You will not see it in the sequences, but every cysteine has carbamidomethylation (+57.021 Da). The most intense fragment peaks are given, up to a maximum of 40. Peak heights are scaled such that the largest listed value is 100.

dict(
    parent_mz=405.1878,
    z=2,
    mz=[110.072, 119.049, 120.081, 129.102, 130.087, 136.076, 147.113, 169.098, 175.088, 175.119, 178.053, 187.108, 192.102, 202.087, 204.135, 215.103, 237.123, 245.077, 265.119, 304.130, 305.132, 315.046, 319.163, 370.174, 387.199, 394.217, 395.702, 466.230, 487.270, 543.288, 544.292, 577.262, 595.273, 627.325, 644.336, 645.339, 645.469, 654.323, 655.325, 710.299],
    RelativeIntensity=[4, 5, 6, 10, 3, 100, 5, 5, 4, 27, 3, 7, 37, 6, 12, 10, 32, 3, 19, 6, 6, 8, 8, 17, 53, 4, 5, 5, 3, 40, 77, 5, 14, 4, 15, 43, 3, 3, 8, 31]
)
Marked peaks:
- 147.11: y1
- 204.14: y2
- 319.16: y3
- 466.23: y4
- 595.27: y5
- 710.30: y6
- 215.10: b2
- 129.10: y1-18
- 130.09: y1-17
- 577.26: y5-18
- 187.11: a2
- 120.08: Imm-F
Interpretation: VDEFDGK
How sure: 99%
Modified residues: none
Share of listed intensity explained: 18%
Backbone bonds with an ion: 6 of 6
Organism: Homo sapiens
Neutral mass: 808.361 Da
Stretches of unproven order: none

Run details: The sample was sourced from Homo sapiens. Sample details: strain: HEK293T; material: cell lysate immunoprecipitate; genotype: overexpression of tagged ZMYND8, ubiquitin and SPOP. Protease: trypsin. The instrument in this experiment was LTQ Orbitrap Elite. These are deconvoluted peaks, so an ion of higher charge, the precursor included, can appear at its 1+ m/z.